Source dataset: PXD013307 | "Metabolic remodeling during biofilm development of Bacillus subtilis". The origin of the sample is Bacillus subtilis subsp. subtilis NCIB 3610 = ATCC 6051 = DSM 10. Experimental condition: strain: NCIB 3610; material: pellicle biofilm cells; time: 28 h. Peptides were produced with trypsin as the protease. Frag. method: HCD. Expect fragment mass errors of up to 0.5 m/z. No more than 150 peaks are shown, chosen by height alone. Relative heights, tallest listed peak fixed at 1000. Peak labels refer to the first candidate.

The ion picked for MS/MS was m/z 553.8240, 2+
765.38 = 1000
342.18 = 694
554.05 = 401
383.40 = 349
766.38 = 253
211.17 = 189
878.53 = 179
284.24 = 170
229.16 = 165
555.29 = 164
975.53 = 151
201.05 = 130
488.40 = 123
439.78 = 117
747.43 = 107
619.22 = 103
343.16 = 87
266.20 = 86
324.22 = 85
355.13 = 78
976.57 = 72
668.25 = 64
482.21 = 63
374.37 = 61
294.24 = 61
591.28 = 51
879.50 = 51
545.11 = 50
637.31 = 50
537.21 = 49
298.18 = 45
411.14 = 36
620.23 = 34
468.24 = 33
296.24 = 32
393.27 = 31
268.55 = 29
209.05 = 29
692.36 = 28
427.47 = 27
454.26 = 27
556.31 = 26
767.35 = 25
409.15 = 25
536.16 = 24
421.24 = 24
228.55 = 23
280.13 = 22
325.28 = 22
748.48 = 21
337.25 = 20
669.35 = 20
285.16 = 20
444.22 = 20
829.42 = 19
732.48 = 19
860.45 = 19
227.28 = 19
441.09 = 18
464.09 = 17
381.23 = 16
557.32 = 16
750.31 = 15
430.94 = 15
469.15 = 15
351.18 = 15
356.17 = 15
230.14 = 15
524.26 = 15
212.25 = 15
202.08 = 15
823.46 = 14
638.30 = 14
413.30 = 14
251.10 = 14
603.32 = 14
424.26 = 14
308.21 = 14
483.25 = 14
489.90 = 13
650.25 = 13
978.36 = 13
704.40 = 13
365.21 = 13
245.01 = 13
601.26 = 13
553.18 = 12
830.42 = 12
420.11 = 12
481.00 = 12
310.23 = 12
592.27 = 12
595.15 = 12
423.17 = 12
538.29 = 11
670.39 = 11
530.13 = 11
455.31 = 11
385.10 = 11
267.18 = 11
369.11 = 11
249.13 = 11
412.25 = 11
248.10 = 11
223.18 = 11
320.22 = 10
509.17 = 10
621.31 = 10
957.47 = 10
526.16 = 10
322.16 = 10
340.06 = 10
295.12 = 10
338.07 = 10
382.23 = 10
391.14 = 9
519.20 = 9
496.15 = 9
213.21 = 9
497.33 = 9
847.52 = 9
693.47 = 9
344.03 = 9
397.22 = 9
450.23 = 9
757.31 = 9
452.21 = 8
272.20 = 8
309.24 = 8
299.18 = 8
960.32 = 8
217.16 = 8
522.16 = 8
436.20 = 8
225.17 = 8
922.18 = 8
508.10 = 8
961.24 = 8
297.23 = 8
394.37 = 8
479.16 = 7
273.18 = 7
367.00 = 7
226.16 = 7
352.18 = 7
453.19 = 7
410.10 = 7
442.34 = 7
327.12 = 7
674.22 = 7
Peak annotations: y7 = 765.38 | b3 = 342.18 | y7(2+) = 383.40 | y7 13C = 766.38 | b2-H2O = 211.17 | y8 = 878.53 | y2 = 284.24 | b2 = 229.16 | y9 = 975.53 | a2 = 201.05 | y9(2+) = 488.40 | y8(2+) = 439.78 | y7-H2O = 747.43 | y2-H2O = 266.20 | b3-H2O = 324.22 | y3 = 355.13 | y9 13C = 976.57 | y8 13C = 879.50 | y5-H2O = 537.21 | a4 = 411.14 | y4 = 468.24 | b4-H2O = 421.24 | y3-H2O = 337.25 | y3 13C = 356.17 | y5-H2O 13C = 538.29
Proposed peptides:
1) MPLPISLAHK [very strong, 99%]
Chemical formula: C51H87N13O12S | Error: +1.5 ppm | Protein match: S-adenosylmethionine synthase (metK, P54419) | Position in protein: 148-157 | Protein's organism: Bacillus subtilis | Specificity: one end was not made by the enzyme | Residues the ladder does not order: P4-S6, H9-K10